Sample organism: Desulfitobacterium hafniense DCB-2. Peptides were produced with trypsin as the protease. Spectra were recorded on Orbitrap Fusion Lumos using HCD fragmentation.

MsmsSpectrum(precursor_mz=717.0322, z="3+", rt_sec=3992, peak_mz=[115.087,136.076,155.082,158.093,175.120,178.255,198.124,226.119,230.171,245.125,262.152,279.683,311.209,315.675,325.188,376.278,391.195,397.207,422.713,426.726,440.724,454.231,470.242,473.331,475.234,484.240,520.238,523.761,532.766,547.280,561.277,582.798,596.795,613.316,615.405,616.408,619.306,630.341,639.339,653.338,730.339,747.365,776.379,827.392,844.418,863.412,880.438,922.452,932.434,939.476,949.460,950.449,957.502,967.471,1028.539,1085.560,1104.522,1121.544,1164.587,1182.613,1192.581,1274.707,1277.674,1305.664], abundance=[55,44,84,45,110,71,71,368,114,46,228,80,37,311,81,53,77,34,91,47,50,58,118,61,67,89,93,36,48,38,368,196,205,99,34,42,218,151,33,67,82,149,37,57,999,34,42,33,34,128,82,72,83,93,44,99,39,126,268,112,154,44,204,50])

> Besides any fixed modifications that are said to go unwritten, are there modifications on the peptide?
Yes, specifically a TMT 6/10/11-plex tag on the N-terminus.

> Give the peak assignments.
y1 +R = 175.12, y2 +S = 262.15, y3 +E = 391.20, y4 +E = 520.24, y5 +V = 619.31, y6 +Q = 747.37, y7 +P = 844.42, y7++ = 422.71, y8 +L = 957.50, y9 +A = 1028.54, y10 +G = 1085.56, y11 +P = 1182.61, b3 +(tmt)-RED = 630.34, b3++ = 315.68, b4++ +Y = 397.21, b5 +S = 880.44, b5++ = 440.72, b6 +S = 967.47, b6++ = 484.24, b7++ +P = 532.77, b8 +G = 1121.54, b8++ = 561.28, b9 +A = 1192.58, b9++ = 596.80, b10 +L = 1305.66, b10++ = 653.34, y1-NH3 = 158.09, y2-NH3 = 245.13, y6-NH3 = 730.34, y7-NH3 = 827.39, b3-NH3 = 613.32, b4-NH3 = 776.38, b5-NH3 = 863.41, b6-H2O = 949.46, b6-NH3 = 950.45, b6-H2O++ = 475.23, b7-H2O++ = 523.76, b8-NH3 = 1104.52, a6 = 939.48, a9 = 1164.59, a10 = 1277.67, int(PG) = 155.08, int(PQ-CO) = 198.12, int(PQ) = 226.12, int(PQV) = 325.19, int(PQVE) = 454.23, Y immonium = 136.08, tag ion = 230.17

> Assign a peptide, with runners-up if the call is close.
(tmt)-REDYSSPGALPQVEESR
Match confidence: very strong, 99%
Runners-up: none close